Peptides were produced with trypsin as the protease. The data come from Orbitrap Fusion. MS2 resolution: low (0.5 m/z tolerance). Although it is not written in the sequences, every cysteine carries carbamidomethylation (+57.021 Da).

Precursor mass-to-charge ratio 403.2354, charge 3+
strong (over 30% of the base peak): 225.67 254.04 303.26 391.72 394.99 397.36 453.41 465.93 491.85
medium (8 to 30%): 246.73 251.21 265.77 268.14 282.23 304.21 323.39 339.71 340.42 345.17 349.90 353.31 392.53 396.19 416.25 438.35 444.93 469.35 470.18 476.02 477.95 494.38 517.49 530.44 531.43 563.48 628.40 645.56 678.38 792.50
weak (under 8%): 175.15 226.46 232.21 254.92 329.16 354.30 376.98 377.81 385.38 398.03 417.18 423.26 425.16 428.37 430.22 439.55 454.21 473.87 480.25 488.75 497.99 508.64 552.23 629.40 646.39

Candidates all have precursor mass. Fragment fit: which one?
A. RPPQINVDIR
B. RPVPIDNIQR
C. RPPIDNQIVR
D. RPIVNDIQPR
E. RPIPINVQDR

Option B: RPVPIDNIQR. Matches (b and y ions) = 6 for A, 19 for B, 6 for C, 6 for D and 6 for E.

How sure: 99%
What each peak is: 453.41 = b8^2+ | 303.26 = y2 | 225.67 = b4^2+ | 254.04 = b2 | 282.23 = b5^2+ | 477.95 = y8^2+ | 353.31 = b3 | 339.71 = b6^2+ | 645.56 = y5 | 517.49 = b9^2+ or y9-18^2+ | 416.25 = y3 | 323.39 = y5^2+ | 530.44 = y4 | 265.77 = y4^2+ | 678.38 = b6 | 563.48 = b5 | 792.50 = b7 | 428.37 = y7^2+ | 175.15 = y1 | 354.30 = b3 isotope | 646.39 = y5 isotope